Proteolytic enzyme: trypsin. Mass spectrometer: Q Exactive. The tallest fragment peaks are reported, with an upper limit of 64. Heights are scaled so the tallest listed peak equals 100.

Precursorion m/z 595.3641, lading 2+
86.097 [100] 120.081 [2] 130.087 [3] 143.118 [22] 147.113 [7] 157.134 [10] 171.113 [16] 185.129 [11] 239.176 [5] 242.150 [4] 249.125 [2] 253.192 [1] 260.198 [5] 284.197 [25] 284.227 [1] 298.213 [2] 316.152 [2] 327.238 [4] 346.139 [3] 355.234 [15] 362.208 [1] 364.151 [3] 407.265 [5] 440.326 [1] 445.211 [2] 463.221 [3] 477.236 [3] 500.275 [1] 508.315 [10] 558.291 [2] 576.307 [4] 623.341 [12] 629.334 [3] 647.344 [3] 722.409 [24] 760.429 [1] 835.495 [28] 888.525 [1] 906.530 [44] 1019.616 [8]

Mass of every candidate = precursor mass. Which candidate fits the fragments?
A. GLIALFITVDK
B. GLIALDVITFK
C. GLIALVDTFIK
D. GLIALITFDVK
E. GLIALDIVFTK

C
The b and y ion matches total 8 for A, 9 for B, 12 for C, 8 for D and 8 for E.

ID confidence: 99%
Assignments: {"86.097": "imm(L/I)", "906.530": "y8+", "835.495": "y7+", "284.197": "b3+", "722.409": "y6+", "143.118": "a2+", "171.113": "b2+", "355.234": "b4+", "623.341": "y5+", "185.129": "internal-IA", "157.134": "internal-IA-CO", "508.315": "y4+", "1019.616": "y9+", "147.113": "y1+", "260.198": "y2+", "407.265": "y3+", "327.238": "a4+", "463.221": "internal-VDTF", "364.151": "internal-DTF", "477.236": "internal-DTFI", "130.087": "y1-NH3+", "346.139": "internal-DTF-H2O", "249.125": "internal-TF", "120.081": "imm(F)", "298.213": "internal-LIA", "316.152": "internal-VDT", "362.208": "internal-TFI", "888.525": "y8-H2O+"}